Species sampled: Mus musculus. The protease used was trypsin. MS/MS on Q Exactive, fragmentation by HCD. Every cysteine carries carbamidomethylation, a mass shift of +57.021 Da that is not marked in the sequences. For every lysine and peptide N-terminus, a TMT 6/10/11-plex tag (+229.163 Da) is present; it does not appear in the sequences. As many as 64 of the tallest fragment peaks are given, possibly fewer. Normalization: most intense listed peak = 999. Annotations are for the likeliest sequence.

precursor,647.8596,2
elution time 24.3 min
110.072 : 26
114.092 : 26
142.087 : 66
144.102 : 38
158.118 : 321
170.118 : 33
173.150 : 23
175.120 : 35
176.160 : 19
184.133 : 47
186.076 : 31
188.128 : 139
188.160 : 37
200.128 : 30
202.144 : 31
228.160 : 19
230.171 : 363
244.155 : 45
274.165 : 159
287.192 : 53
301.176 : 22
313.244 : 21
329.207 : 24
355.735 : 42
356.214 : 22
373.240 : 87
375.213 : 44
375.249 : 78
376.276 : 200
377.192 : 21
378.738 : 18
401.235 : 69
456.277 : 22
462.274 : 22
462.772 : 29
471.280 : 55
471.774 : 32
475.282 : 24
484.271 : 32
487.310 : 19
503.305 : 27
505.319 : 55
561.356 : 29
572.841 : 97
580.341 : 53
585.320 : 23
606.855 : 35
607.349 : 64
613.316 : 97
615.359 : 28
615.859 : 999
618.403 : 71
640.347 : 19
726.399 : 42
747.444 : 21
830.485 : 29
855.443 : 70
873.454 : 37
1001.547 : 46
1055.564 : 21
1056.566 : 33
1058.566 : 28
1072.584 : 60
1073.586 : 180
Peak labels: [(230.17, "tag ion"), (287.19, "b1"), (373.24, "a2"), (376.28, "y1"), (401.24, "b2"), (484.27, "b3-CH4SO"), (487.31, "y2-H2O"), (505.32, "y2"), (613.32, "b4-CH4SO"), (615.86, "precursor-CH4SO(2+)"), (618.40, "y3"), (726.40, "b5-CH4SO"), (747.44, "y4"), (830.49, "y5-CH4SO"), (855.44, "b6-CH4SO")]
Candidates, best first:
  GNM[Oxidation]ELEK | 90%
Modified residues: oxidation on M3 | Chemical formula: C49[13C]8H97N11[15N]2O18S | Calculated mass: 1293.7004 Da | Precursor error: +3.3 ppm | Explained intensity: 48% | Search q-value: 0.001 | Measured neutral mass: 1293.705 Da